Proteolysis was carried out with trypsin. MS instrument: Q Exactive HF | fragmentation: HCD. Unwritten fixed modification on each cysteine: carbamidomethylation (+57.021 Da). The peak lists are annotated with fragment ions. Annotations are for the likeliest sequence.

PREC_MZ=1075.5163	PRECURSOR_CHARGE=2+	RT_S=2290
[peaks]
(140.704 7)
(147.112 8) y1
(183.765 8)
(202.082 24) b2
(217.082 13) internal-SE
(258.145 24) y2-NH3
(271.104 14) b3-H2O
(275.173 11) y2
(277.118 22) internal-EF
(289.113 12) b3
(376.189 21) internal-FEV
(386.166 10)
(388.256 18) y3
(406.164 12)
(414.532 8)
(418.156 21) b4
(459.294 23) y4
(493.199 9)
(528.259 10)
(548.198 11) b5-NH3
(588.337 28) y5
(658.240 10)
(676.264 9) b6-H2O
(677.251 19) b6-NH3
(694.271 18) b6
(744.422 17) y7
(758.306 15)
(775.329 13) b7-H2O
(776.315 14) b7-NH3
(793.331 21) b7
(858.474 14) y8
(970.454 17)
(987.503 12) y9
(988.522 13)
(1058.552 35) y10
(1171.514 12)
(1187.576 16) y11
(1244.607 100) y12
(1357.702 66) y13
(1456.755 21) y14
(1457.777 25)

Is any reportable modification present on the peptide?
None.

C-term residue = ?
Lysine [K].

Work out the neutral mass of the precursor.
Neutral mass: 2149.018 Da; formula: (m/z − 1.00728) × 2.

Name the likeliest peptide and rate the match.
1) SNSEFEVIGEAENGVEAIQK: 0.99

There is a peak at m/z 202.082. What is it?
m/z 202.082: b2, the first 2 residues (SN), charge 1+.